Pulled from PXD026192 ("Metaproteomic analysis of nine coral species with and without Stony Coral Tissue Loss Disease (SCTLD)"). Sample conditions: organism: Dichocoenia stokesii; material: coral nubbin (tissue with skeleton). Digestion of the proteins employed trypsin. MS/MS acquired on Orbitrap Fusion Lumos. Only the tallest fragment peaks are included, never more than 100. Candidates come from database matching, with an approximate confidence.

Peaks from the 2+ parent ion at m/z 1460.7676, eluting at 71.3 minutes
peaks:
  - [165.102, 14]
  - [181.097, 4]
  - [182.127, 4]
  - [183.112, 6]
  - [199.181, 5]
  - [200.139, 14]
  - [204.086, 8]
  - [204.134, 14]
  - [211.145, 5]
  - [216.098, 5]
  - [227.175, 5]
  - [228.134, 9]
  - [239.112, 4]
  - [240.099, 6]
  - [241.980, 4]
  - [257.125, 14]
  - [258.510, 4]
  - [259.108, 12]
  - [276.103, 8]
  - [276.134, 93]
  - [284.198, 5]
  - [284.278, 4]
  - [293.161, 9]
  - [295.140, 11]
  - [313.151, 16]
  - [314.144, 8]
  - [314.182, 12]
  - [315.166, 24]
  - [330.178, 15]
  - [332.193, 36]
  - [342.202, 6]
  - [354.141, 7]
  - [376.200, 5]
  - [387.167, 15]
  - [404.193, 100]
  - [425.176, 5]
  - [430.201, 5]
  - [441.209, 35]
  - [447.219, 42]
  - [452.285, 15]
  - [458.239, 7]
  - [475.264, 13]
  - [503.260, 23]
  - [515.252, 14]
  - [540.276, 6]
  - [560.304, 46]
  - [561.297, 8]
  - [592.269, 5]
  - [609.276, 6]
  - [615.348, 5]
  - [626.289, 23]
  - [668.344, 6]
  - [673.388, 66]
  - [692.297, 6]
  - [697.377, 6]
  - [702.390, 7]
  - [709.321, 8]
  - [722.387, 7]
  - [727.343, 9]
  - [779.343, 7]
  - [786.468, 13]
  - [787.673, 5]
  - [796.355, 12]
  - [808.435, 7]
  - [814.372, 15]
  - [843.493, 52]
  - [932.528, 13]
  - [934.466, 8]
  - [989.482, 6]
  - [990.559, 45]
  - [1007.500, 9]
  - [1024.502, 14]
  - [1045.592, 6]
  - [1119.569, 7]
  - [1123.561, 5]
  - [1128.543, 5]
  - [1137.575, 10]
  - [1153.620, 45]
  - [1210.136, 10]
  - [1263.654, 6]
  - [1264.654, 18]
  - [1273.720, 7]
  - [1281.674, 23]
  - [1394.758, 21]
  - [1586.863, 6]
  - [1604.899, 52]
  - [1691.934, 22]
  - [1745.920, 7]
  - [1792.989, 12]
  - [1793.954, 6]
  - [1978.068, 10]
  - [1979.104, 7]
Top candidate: FQQVPSQQGQTSPLLQYFGILLDQGK (secure)
PTMs: none
Calculated monoisotopic mass: 2919.5131 Da
Matched intensity: 73%
Backbone bonds with an ion: 18 of 25
Matched peaks: y2 +GK 204.134; y3 +Q 332.193; y4 +D 447.219; y5 +L 560.304; y6 +L 673.388; y7 +I 786.468; y8 +G 843.493; y9 +F 990.559; y10 +Y 1153.620; y11 +Q 1281.674; y12 +L 1394.758; y14 +PL 1604.899; y15 +S 1691.934; y16 +T 1792.989; y18 +GQ 1978.068; b2 +FQ 276.134; b3 +Q 404.193; b4 +V 503.260; b10 1128.543; y3-H2O 314.182; y3-NH3 315.166; y11-NH3 1264.654; b2-NH3 259.108; b3-NH3 387.167; a3 376.200; a4 475.264; internal-LL-CO 199.181; internal-QV-CO 200.139; internal-PL 211.145; internal-SQ 216.098; internal-LL 227.175; internal-QV 228.134; internal-QQ 257.125; internal-GIL 284.198; internal-PSQ-H2O 295.140; internal-PSQ 313.151; internal-QQG 314.144; internal-LLD 342.202; internal-PSQQ 441.209; internal-PLLQ 452.285; internal-PLLQY 615.348; internal-PSQQGQ 626.289